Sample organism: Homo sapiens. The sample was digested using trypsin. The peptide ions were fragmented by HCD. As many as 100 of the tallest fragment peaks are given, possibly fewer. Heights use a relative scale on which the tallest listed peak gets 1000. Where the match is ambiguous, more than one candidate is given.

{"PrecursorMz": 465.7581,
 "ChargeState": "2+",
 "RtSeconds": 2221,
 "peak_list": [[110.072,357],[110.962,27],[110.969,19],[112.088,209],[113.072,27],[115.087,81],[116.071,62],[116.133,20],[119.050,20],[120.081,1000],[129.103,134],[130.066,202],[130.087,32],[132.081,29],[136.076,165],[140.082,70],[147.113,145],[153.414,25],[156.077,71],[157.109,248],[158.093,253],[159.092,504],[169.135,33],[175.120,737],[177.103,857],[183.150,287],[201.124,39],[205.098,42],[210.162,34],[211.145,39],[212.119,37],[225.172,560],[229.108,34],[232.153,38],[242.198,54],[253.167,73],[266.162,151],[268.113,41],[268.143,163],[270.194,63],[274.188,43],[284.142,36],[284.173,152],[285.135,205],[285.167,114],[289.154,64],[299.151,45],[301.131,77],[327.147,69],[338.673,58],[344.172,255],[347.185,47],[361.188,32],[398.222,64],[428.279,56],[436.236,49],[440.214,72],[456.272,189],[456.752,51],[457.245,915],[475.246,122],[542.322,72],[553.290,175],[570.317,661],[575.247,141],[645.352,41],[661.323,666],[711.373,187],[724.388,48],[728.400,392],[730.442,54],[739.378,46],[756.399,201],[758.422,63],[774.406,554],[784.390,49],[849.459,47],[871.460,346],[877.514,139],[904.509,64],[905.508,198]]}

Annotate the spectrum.
Imm-R-NH3 112.088
y1-H2O+ 157.109
y1-NH3+ 158.093
Imm-W 159.092
y1+ 175.120
a2+ 242.198
b2-NH3+ 253.167
b2+ 270.194
internal WN 301.131
y2-NH3+ 344.172
a3+ 428.279
b3+ 456.272
parent-H2O++ 456.752
parent-NH3++ 457.245
y3+ 475.246
a4+ 542.322
b4-NH3+ 553.290
b4+ 570.317
y4+ 661.323
a5+ 728.400
b5-NH3+ 739.378
b5+ 756.399
y5+ 774.406

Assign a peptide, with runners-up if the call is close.
RIWNWR
Certainty: 0.98

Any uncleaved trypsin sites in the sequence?
n = 1; after R1.

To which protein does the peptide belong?
Cyclin-T1 (CCNT1, O60563), residues 254 to 259.

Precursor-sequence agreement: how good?
From the calculated m/z, 465.7565, an error of +3.5 ppm follows.

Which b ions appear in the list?
b2, b3, b4 and b5.